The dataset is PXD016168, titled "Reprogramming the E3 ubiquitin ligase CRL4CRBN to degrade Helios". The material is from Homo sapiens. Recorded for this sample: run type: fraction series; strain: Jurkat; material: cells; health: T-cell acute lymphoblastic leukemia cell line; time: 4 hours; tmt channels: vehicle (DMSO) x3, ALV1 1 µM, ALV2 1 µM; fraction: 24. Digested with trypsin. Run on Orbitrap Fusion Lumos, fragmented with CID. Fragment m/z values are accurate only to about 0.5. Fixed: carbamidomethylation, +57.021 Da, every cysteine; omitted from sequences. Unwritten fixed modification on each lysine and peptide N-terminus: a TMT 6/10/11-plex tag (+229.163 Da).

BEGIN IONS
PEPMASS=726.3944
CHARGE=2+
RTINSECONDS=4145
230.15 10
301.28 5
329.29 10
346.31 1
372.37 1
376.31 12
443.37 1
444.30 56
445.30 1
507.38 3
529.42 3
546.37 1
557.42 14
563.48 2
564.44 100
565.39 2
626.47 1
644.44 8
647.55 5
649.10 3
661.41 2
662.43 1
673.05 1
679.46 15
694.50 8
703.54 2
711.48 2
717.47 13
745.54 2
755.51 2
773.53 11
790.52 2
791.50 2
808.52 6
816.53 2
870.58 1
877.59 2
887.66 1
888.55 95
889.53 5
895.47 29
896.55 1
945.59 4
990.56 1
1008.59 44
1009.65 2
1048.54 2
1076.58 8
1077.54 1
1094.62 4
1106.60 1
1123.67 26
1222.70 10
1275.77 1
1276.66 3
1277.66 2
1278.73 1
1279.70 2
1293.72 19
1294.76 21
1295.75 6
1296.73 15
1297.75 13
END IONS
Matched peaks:
  376.31 y1
  507.38 y2
  564.44 y3
  679.46 y4
  808.52 y5
  895.47 y6
  1008.59 y7
  1123.67 y8
  329.29 b1
  444.30 b2
  557.42 b3
  644.44 b4
  773.53 b5
  888.55 b6
  945.59 b7
  1076.58 b8
  790.52 y5-18
  301.28 a1
  529.42 a3
  1048.54 a8
  717.47 precursor-18^2
  445.30 b2 M+1
  565.39 y3 M+1
  889.53 b6 M+1
  896.55 y6 M+1
  1009.65 y7 M+1
  1077.54 b8 M+1
Call: VDISEDGMK
Match confidence: very strong, 99%
Molecular formula: C56[13C]8H108N12[15N]2O21S
Share of listed intensity explained: 76%
Bonds covered: 8 of 8
Protein: Replication factor C subunit 5 (RFC5, P40937)
Location: 195-203
Species: Homo sapiens
Observed mass: 1450.774 Da
Order not shown by the fragments: none